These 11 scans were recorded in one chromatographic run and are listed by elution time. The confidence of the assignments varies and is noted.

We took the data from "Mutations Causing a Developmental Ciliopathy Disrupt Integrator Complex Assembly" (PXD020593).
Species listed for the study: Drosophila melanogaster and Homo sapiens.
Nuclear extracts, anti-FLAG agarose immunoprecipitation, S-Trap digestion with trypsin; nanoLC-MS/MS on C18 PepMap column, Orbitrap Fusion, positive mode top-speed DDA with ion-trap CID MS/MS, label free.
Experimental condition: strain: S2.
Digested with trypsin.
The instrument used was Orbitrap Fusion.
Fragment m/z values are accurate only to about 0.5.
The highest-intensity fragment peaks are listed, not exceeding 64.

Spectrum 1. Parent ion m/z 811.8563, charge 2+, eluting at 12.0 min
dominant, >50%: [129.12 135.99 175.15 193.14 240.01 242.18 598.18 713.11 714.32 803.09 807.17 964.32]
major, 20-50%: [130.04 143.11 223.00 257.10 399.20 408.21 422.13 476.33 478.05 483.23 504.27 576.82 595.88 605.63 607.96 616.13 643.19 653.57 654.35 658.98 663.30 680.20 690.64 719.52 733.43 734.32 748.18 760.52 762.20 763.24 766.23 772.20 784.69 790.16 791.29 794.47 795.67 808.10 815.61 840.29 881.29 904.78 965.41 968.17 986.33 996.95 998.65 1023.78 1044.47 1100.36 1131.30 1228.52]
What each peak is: none
Rank 1: no peptide assigned

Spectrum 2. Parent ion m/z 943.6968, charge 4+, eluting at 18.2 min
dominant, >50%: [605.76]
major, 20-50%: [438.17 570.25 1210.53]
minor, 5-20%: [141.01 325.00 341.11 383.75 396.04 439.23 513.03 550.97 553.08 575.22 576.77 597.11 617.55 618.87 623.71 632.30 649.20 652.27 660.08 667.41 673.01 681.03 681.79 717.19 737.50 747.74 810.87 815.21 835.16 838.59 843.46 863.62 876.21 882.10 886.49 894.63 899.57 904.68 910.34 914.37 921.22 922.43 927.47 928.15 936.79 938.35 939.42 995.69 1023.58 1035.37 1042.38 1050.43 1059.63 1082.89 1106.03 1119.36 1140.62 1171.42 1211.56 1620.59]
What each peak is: none
Rank 1: no confident match

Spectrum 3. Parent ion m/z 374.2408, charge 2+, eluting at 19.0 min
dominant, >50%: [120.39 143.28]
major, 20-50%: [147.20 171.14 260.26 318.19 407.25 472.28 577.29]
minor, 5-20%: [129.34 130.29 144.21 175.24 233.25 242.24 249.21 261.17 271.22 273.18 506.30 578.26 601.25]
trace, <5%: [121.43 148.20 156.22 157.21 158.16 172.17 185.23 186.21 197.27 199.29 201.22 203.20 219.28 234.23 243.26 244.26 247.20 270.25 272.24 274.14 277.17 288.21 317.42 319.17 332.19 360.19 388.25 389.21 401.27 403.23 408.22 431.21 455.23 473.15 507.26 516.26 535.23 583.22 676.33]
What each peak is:
  143.28 a2
  120.39 immonium F
  577.29 y5
  171.14 b2
  260.26 y2
  407.25 y3
  147.20 y1
  601.25 b6
  578.26 y5 13C
  506.30 y4
  408.22 y3 13C
  676.33 y6
  583.22 b6-H2O
  507.26 y4 13C
Rank 1: AVAVFLK
ID confidence: fairly confident

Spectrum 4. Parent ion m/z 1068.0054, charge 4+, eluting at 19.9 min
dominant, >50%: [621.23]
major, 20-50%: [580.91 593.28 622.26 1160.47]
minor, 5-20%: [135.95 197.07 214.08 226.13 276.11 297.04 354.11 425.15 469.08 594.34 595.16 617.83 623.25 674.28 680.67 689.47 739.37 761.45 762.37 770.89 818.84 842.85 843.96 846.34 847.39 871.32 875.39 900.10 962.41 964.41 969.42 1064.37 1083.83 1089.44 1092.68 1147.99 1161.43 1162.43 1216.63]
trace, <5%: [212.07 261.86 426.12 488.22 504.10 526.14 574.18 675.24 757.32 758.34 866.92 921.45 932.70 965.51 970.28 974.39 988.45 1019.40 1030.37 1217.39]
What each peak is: none
Rank 1: no peptide assigned

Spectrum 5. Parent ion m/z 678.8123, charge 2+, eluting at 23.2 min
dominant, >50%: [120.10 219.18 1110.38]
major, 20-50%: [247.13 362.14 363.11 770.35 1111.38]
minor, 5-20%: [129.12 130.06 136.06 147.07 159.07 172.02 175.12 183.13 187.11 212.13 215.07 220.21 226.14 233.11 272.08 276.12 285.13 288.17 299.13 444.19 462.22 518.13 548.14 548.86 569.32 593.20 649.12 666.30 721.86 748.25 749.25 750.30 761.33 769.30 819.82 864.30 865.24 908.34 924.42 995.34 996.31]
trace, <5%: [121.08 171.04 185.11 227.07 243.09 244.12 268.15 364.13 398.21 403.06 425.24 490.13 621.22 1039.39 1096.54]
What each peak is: none
Rank 1: unknown

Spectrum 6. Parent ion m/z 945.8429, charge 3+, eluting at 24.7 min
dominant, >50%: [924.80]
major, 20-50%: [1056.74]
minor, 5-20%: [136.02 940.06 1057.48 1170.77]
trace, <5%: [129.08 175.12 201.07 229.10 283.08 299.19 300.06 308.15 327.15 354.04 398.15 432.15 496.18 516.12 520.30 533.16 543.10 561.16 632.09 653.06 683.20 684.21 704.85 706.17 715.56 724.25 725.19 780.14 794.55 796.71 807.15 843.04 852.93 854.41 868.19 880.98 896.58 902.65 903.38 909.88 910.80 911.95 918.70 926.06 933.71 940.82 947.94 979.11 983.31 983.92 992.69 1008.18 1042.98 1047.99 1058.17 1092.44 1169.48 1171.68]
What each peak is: none
Rank 1: no peptide assigned

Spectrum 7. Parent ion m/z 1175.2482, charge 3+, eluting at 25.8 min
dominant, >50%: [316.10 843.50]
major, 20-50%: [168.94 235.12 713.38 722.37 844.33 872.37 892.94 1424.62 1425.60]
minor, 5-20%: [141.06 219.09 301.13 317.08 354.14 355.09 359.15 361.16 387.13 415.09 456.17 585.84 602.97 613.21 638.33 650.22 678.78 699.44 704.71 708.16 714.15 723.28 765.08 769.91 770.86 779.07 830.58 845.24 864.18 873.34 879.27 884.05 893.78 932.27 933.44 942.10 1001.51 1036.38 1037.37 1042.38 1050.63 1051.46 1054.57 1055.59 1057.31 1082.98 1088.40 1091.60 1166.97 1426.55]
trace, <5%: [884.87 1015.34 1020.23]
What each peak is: none
Rank 1: no confident match

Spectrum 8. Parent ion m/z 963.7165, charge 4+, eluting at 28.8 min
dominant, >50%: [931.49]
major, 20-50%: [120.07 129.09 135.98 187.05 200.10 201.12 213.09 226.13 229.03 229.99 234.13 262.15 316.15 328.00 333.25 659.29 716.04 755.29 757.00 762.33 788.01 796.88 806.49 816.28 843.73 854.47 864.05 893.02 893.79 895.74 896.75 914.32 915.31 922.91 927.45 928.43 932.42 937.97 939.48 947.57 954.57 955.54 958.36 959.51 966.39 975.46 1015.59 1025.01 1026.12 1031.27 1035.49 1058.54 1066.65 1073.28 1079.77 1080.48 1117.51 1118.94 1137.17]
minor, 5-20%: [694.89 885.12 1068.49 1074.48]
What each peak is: none
Rank 1: no peptide assigned

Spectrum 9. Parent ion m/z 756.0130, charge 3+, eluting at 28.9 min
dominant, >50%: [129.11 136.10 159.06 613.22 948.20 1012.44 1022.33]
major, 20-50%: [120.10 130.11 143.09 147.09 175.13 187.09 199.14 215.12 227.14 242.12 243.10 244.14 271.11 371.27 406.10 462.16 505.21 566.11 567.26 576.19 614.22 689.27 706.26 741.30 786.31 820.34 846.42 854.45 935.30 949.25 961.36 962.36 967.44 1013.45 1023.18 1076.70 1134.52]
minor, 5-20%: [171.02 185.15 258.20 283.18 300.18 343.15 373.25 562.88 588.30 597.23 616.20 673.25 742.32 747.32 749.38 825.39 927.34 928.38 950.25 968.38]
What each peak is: none
Rank 1: none found

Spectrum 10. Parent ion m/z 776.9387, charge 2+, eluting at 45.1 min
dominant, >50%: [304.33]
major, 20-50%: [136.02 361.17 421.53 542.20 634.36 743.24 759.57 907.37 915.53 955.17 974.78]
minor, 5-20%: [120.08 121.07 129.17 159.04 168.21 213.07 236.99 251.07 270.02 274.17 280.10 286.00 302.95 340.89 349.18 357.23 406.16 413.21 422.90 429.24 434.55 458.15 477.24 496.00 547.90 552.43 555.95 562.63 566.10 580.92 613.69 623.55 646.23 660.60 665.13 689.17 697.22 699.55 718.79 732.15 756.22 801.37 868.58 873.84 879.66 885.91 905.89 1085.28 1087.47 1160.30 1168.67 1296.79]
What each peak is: none
Rank 1: no reliable match

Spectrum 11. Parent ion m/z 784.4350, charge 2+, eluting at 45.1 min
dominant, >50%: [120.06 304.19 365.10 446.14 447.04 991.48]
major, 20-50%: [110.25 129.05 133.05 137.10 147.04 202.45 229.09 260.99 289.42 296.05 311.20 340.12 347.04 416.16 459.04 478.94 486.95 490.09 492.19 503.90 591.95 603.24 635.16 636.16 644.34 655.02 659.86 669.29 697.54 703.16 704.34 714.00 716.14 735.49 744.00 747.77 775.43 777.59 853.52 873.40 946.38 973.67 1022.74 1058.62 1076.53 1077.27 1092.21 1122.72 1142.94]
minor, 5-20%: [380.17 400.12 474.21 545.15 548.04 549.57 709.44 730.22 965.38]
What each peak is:
  304.19 b2
  446.14 y4 or b4
  129.05 y1-H2O
  147.04 y1
  347.04 a3
  1122.72 y9 or b9
  775.43 parent-H2O^2
  853.52 y7
Rank 1: FRAALRDYETVVK
ID confidence: doubtful